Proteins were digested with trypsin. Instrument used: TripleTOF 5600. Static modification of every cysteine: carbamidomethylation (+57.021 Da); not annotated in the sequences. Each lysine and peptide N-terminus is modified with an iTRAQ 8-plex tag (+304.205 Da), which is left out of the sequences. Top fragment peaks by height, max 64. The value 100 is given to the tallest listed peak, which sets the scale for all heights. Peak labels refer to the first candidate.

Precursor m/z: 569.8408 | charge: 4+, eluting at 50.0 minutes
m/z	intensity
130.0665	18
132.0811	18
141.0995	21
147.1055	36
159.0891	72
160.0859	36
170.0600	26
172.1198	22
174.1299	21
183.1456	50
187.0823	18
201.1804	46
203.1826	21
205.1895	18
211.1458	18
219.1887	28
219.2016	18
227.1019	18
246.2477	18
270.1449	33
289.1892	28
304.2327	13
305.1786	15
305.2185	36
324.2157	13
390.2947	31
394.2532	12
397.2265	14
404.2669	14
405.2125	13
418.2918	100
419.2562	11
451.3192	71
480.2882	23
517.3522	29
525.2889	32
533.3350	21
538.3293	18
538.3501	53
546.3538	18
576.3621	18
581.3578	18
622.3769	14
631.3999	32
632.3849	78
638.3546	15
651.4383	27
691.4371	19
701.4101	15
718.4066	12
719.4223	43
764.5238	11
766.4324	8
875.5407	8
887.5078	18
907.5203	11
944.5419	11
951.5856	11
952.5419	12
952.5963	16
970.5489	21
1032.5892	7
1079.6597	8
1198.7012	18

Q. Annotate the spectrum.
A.
m/z 451.3192: y1+
m/z 538.3501: y2+
m/z 651.4383: y3+
m/z 764.5238: y4+
m/z 418.2918: b1+
m/z 632.3849: b3+
m/z 719.4223: b4+
m/z 887.5078: b6+
m/z 1198.7012: b9+
m/z 875.5407: y5-NH3+
m/z 701.4101: b4-H2O+
m/z 970.5489: b7-H2O+
m/z 390.2947: a1+
m/z 270.1449: PAT internal
m/z 397.2265: PIW internal
m/z 159.0891: imm(W)

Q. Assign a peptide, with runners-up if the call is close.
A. LVDSPATPIWQLISK
How sure: almost certain, 99%

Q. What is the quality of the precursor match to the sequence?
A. Taking 569.8423 as the calculated m/z, the error equals -2.6 ppm.

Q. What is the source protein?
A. Ubiquitin-like protein 4A (Ubl4a, P21126), residues 87 to 101; it is shared, with other genes numbering 2.

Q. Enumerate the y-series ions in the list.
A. y1, y2, y3 and y4.

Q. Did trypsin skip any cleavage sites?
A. It has none.